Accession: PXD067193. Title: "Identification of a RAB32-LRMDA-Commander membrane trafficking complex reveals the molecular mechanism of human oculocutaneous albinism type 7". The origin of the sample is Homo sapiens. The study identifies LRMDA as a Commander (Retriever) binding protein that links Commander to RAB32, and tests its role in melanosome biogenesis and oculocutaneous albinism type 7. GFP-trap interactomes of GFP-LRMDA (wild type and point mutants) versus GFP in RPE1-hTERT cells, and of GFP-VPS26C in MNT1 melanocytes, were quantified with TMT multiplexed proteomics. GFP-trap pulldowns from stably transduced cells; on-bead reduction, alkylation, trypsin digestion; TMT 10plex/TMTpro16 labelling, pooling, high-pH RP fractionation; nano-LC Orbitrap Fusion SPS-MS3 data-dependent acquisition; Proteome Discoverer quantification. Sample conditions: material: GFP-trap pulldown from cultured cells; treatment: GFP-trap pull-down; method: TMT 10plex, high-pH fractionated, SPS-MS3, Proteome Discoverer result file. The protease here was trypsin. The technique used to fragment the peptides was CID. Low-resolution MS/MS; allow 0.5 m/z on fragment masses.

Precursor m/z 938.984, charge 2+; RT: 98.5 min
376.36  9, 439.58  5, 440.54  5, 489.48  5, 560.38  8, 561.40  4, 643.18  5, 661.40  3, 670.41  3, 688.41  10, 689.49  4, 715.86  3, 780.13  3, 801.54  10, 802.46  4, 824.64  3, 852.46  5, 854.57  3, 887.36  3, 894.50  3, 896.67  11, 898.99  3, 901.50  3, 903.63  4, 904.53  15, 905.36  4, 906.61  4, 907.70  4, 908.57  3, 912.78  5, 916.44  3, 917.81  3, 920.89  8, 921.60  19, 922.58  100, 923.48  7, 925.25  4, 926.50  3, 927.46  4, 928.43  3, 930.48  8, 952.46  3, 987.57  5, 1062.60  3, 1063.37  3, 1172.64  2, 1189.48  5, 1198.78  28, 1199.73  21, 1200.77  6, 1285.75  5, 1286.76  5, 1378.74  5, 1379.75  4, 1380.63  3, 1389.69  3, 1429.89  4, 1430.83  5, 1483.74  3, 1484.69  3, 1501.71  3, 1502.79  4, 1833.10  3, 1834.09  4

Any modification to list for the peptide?
Yes, this peptide has a TMT 6/10/11-plex tag on K16.

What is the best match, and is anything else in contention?
SSGSEGSSPNWLQALK(tmt)
ID confidence: confident
Alternatives: none

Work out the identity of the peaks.
376.36 y1, 489.48 y2, 560.38 y3, 561.40 y3 M+1, 670.41 y4-H2O, 688.41 y4, 689.49 y4 M+1, 801.54 y5, 802.46 y5 M+1, 987.57 y6, 1189.48 b12, 1198.78 y8, 1199.73 y8 M+1, 1285.75 y9, 1286.76 y9 M+1, 1429.89 y11, 1483.74 b15-H2O, 1484.69 b15-NH3, 1501.71 b15